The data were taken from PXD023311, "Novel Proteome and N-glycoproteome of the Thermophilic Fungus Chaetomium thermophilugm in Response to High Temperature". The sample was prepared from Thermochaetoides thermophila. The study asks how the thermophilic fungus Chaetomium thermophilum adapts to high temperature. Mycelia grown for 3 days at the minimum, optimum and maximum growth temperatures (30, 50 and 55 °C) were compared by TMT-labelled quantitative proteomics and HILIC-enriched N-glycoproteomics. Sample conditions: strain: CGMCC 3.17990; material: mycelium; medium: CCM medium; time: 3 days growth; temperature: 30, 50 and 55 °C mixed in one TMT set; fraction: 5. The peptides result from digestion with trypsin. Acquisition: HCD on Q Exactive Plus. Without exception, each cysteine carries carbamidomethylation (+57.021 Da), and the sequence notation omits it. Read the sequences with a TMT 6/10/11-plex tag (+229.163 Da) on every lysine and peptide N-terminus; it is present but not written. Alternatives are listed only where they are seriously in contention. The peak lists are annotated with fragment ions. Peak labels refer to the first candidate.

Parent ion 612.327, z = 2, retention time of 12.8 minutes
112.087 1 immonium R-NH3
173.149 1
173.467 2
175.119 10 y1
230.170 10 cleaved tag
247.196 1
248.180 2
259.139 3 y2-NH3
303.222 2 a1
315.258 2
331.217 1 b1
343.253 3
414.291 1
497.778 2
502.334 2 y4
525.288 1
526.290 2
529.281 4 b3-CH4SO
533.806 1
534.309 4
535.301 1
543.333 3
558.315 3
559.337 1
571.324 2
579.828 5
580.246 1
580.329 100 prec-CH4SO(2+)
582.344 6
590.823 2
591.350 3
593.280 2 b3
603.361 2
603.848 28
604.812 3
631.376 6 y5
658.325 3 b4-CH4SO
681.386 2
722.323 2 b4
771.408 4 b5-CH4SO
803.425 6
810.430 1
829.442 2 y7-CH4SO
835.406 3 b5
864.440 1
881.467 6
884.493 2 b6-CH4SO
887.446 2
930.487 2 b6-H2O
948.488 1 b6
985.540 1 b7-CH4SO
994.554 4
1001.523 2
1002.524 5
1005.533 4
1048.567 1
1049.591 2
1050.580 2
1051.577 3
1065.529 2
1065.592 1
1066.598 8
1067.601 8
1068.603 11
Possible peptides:
- TM[Oxidation]DEIITR	strong, 90%
Modified residues: oxidation on M2; Chemical formula: C48[13C]4H91N12[15N]O18S; Theoretical neutral mass: 1222.6430 Da; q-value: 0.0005; Protein match: Nucleoporin NSP1 (NSP1, G0SBQ3); Organism: Chaetomium thermophilum; Precursor neutral mass: 1222.639 Da; Order not fixed by the main ion series: M2-D3